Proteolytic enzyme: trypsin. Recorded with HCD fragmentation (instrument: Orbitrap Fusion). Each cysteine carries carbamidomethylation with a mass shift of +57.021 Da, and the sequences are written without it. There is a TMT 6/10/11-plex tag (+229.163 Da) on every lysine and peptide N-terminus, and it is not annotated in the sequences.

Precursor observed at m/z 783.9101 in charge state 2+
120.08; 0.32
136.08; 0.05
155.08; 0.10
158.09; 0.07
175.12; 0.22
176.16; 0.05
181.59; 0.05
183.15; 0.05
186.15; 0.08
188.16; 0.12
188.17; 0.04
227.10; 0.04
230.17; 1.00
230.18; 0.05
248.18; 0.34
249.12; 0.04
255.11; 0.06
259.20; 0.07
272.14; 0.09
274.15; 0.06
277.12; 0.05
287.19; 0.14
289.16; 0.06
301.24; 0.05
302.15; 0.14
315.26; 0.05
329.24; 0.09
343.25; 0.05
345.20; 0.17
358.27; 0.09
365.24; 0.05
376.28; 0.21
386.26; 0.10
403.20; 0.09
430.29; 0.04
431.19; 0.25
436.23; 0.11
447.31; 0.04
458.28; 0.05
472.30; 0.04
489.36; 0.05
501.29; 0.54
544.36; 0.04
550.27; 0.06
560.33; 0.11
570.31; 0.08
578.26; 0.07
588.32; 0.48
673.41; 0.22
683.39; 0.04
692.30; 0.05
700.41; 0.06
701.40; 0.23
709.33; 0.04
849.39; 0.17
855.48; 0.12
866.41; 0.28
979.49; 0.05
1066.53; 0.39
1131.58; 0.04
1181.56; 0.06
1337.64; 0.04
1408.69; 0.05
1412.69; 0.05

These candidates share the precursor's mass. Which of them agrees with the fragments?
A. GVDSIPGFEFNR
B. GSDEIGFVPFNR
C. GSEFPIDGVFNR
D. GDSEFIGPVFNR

Answer: A, GVDSIPGFEFNR. The b and y ions that match come to 14 for A, 5 for B, 5 for C and 5 for D.

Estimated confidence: 99%
Assignments:
120.08,immonium F
155.08,internal-PG
158.09,y1-NH3
175.12,y1
230.17,intact tag
249.12,internal-FE-CO
259.20,a1
272.14,y2-NH3
277.12,internal-FE
287.19,b1
289.16,y2
302.15,internal-PGF
358.27,a2
386.26,b2
431.19,internal-PGFE
436.23,y3
501.29,b3
560.33,a4
570.31,b4-H2O
578.26,internal-PGFEF
588.32,b4
673.41,a5
683.39,b5-H2O
692.30,internal-PGFEFN
701.40,b5
849.39,y7-NH3
855.48,b7
866.41,y7
979.49,y8
1066.53,y9
1131.58,b9
1181.56,y10